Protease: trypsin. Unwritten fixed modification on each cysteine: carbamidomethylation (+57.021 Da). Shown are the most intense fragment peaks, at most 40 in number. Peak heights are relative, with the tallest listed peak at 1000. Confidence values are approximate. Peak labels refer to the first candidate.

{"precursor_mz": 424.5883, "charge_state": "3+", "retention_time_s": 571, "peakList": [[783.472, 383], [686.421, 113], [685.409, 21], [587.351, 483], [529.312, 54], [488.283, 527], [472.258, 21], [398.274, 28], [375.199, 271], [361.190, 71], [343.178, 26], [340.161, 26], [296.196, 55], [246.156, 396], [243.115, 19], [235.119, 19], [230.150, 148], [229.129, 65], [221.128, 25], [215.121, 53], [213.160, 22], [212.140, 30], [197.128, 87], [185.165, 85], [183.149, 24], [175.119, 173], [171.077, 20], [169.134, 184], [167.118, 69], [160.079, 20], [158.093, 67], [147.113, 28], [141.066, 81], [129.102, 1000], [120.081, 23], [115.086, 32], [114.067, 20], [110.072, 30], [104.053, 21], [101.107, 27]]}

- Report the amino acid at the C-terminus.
  R (arginine).

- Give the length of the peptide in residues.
  The peptide has 11 residues.

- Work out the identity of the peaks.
  a1	101.107
Imm-M	104.053
y1-NH3	158.093
internal PV-CO	169.134
y1	175.119
internal VI-CO	185.165
internal PV	197.128
internal TK-H2O	212.140
internal VI	213.160
y2-NH3	229.129
internal TK	230.150
b2-NH3	243.115
y2	246.156
internal PVV	296.196
b3-H2O	343.178
b3	361.190
y3	375.199
b4-NH3	472.258
y4	488.283
y5	587.351
b6	685.409
y6	686.421
y7	783.472

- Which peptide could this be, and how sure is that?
  KMTKPVVIEAR
Confidence: 0.99

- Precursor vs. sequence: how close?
  The m/z calculates to 424.5883, so the error is 0.0 ppm.

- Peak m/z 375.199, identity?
  That's y3 at m/z 375.199, in other words the last 3 residues (EAR), charge 1+.

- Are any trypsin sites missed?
  Yes, 1: after K1.

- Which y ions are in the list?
  y1, y2, y3, y4, y5, y6 and y7.